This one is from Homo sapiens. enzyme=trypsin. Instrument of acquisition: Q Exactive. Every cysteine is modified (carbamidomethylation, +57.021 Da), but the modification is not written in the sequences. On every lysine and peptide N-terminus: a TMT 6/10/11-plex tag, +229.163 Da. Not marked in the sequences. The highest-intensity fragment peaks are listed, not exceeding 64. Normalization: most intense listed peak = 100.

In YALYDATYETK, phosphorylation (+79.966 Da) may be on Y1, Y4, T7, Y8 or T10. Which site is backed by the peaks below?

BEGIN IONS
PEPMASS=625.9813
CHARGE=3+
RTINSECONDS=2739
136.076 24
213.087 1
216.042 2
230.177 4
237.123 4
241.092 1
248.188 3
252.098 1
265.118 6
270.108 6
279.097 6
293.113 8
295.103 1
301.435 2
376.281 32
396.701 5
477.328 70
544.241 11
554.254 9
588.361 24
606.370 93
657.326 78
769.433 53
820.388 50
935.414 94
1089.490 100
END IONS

The site of modification is Y1; the peptide is Y[Phospho]ALYDATYETK. On the basis of b2 at 544.241 and b3 at 657.326, the site that fits is Y1, not Y4. There is a fit between b3 at 657.326, b4 at 820.388 and b5 at 935.414 and Y1, and none between b3 at 657.326, b4 at 820.388 and b5 at 935.414 and T7. Looking at b3 at 657.326, y4 at 769.433 and b5 at 935.414, the match is with Y1, not with Y8.

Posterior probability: 99%
Peaks accounted for:
imm Y	136.08
imm Y(ph)	216.04
internal-TY-CO	237.12
internal-TY	265.12
internal-YD	279.10
internal-YE	293.11
y1	376.28
y2	477.33
b2	544.24
y3-H2O	588.36
y3	606.37
b3	657.33
y4	769.43
b4	820.39
b5	935.41
b7-H2O	1089.49